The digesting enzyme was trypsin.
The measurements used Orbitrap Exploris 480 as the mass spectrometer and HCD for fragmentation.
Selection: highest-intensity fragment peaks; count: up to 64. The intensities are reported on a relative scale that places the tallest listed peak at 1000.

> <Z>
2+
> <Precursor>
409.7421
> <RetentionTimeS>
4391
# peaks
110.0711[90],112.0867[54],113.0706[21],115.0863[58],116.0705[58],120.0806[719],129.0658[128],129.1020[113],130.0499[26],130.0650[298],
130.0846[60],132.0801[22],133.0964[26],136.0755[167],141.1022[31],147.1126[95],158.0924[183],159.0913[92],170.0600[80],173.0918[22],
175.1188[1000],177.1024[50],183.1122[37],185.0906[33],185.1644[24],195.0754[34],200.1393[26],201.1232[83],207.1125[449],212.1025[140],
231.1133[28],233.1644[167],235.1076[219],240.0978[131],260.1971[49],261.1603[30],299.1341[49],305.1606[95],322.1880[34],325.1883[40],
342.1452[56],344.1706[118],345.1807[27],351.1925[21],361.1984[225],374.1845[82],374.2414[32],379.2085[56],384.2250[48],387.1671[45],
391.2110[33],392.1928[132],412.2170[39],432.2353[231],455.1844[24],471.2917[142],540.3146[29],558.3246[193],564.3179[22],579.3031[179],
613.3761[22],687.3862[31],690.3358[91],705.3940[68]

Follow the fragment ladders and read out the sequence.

A precursor at m/z 409.7421 with charge 2+ means a neutral mass of 817.470 Da.

y series, C-terminal end first, starting from the mass of water plus a proton (19.018):
y1 147.1126: +128.0948 = K
y2 260.1971: +113.0845 = L/I
y3 374.2414: +114.0443 = N
y4 471.2917: +97.0503 = P
y5 558.3246: +87.0329 = S
y6 705.3940: +147.0694 = F
Gap from the last y ion to MH+: 113.08 = L/I

Sequence matched: LFSPNIK (theoretical mass 817.470 Da). Note that the steps do not separate L from I.

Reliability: very strong
Peak assignments: 120.0806 imm F; 129.1020 y1-H2O; 130.0846 y1-NH3; 147.1126 y1; 233.1644 a2; 260.1971 y2; 261.1603 b2; 299.1341 SPN internal; 325.1883 PNI internal; 374.2414 y3; 412.2170 SPNI internal; 471.2917 y4; 540.3146 y5-H2O; 558.3246 y5; 687.3862 y6-H2O; 705.3940 y6